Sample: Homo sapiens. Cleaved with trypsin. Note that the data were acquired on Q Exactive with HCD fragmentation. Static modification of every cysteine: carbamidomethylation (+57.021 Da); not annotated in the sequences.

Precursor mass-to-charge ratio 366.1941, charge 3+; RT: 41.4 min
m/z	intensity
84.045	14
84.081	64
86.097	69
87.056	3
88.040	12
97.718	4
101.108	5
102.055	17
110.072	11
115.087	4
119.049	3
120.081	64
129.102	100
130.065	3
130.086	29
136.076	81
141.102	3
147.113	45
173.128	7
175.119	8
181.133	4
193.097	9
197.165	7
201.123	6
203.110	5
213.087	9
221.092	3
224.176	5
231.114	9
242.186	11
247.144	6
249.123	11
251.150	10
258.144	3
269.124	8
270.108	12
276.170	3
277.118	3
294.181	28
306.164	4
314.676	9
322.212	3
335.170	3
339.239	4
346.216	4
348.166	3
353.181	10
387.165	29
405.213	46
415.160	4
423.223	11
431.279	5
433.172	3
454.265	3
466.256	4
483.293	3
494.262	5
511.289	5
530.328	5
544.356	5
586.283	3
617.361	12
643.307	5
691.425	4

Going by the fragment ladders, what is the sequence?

The precursor m/z of 366.1941 at charge 3+ translates to a neutral mass of 1095.560 Da.

y series, read from the C-terminus, starting from water plus a proton (19.018):
y1 147.113: +128.095 = K
y2 294.181: +147.068 = F
y3 423.223: +129.042 = E
y4 586.283: +163.060 = Y
y5 643.307: +57.024 = G
From the last y ion up to MH+: 453.26 = a gap, not read here

b ions in order from the N-terminus, measured from a proton (1.007):
b2 242.186: +241.179 = a gap that may be K + L/I (this step gives no order)
b3 339.239: +97.053 = P
b4 454.265: +115.026 = D
b5 511.289: +57.024 = G

Combined: [241.179]PDGYEFK. These steps give only the mass of each gap.

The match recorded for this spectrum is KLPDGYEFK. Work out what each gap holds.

241.179 Da is KL, whose residues add up to 241.179.
Total: 1095.560 Da calculated, 1095.560 Da from the precursor.

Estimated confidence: almost certain
Interpreted peaks:
| m/z | ion |
|---|---|
| 84.045 | immonium E-H2O |
| 84.081 | immonium K-NH3 |
| 86.097 | immonium L/I |
| 88.040 | immonium D |
| 101.108 | a1 |
| 102.055 | immonium E |
| 120.081 | immonium F |
| 129.102 | y1-H2O |
| 130.086 | y1-NH3 |
| 136.076 | immonium Y |
| 147.113 | y1 |
| 193.097 | GY-CO internal |
| 203.110 | y3-H2O++ |
| 213.087 | PD internal |
| 221.092 | GY internal |
| 224.176 | b2-H2O |
| 242.186 | b2 |
| 247.144 | b5-H2O++ |
| 249.123 | EF-CO internal |
| 270.108 | PDG internal |
| 276.170 | y2-H2O |
| 277.118 | EF internal |
| 294.181 | y2 |
| 322.212 | b3-NH3 |
| 339.239 | b3 |
| 405.213 | y3-H2O |
| 423.223 | y3 |
| 433.172 | PDGY internal |
| 454.265 | b4 |
| 483.293 | a5 |
| 494.262 | b5-NH3 |
| 511.289 | b5 |
| 586.283 | y4 |
| 643.307 | y5 |